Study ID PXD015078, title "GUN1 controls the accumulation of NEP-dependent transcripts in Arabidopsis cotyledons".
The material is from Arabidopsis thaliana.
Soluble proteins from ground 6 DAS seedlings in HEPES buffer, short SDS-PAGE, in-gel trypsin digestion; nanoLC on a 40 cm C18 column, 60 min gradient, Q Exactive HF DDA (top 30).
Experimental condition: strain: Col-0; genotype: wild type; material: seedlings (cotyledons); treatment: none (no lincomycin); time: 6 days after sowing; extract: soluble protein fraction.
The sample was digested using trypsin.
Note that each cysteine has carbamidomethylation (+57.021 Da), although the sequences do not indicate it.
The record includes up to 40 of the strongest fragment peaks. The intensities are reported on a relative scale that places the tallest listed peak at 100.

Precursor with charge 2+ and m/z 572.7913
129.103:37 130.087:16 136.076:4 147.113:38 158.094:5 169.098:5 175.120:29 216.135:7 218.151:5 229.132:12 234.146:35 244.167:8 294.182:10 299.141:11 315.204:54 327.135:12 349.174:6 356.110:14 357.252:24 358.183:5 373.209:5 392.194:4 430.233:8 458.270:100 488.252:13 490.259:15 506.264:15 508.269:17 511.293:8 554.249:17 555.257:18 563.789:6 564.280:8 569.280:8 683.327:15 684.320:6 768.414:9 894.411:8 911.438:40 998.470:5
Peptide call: RNSPNNLDSK (0.99)
Bond coverage: 6 of 9; Measured neutral mass: 1143.568 Da; Order taken from the database: R1-S3, P4-N5
Annotated peaks: 129.10 y1-18, 130.09 y1-17, 147.11 y1, 216.14 y2-18, 234.15 y2, 349.17 y3, 358.18 b3, 563.79 parent-18^2+, 564.28 parent-17^2+, 569.28 b5, 683.33 b6, 894.41 b8-17, 911.44 b8, 998.47 b9